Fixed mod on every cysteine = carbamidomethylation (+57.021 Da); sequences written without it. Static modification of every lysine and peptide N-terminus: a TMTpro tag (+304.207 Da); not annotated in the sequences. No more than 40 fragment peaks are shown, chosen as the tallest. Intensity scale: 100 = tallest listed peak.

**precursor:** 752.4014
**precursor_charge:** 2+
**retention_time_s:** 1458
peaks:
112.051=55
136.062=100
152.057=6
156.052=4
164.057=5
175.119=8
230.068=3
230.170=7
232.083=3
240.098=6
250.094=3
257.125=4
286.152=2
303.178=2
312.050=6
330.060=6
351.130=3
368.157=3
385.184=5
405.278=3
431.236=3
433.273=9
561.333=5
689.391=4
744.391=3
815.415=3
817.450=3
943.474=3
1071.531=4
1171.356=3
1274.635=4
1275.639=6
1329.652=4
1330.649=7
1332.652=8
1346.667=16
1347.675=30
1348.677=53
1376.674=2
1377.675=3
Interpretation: QQQQQQQQR
Match confidence: 0.90
Alternatives: none in contention
Mass error: +0.5 ppm | Explained intensity: 12% | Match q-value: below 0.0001 | Order not shown by the fragments: none
Peak labels: 175.119 [y1], 286.152 [y2-17], 303.178 [y2], 405.278 [a1], 431.236 [y3], 433.273 [b1], 561.333 [b2], 689.391 [b3], 815.415 [y6], 817.450 [b4], 943.474 [y7], 1071.531 [y8]

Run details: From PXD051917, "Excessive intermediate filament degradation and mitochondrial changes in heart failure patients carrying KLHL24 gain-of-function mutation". Source species: Homo sapiens. Proteolysis was carried out with trypsin. Fragmentation by HCD; spectra measured on Orbitrap Exploris 480.